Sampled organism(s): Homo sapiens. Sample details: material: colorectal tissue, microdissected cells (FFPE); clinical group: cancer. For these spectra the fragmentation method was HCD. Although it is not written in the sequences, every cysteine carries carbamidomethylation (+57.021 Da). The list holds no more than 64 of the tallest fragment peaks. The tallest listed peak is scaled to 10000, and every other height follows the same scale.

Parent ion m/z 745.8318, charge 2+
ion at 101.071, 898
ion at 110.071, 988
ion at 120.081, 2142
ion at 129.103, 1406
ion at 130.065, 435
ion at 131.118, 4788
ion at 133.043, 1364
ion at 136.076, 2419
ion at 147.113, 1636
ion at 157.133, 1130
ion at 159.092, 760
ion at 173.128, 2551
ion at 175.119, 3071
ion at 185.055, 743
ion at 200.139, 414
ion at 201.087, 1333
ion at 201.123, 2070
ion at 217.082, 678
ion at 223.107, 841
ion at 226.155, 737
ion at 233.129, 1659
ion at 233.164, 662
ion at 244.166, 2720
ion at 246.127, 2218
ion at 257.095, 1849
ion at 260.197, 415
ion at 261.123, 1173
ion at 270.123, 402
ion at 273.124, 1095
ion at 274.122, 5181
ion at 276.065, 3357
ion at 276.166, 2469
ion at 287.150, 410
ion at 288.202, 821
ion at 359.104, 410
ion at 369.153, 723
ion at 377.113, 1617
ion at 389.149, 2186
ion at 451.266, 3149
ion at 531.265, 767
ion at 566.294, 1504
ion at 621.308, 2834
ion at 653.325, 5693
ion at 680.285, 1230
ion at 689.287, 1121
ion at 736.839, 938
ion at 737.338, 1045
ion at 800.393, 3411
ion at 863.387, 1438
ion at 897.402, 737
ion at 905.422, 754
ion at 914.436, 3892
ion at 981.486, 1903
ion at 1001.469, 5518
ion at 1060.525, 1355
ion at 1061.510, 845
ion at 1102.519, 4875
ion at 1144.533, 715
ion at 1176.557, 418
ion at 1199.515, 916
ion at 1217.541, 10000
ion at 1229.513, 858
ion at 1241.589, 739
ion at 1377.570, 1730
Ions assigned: 175.12 (y1+) | 288.20 (y2+) | 451.27 (y3+) | 566.29 (y4+) | 653.33 (y5+) | 800.39 (y6+) | 914.44 (y7+) | 1001.47 (y8+) | 1102.52 (y9+) | 1217.54 (y10+) | 1377.57 (y11+) | 689.29 (y11++) | 274.12 (b2+) | 389.15 (b3+) | 897.40 (y7-NH3+) | 680.29 (y11-H2O++) | 246.13 (a2+) | 217.08 (int. DT) | 276.07 (int. CD) | 359.10 (int. CDT-H2O) | 377.11 (int. CDT) | 120.08 (imm F) | 133.04 (imm C(cam)) | 136.08 (imm Y)
Hits:
1) ICDTSNFSDYIR 99%
Modifications: only the fixed ones
Theoretical neutral mass: 1489.6507 Da
Precursor mass error: -1.1 ppm
Explained intensity: 58%
Bonds covered: 11 of 11
Protein match: Ubiquitin-like modifier-activating enzyme 1 (UBA1, P22314)
Neutral mass: 1489.649 Da
Order taken from the database: none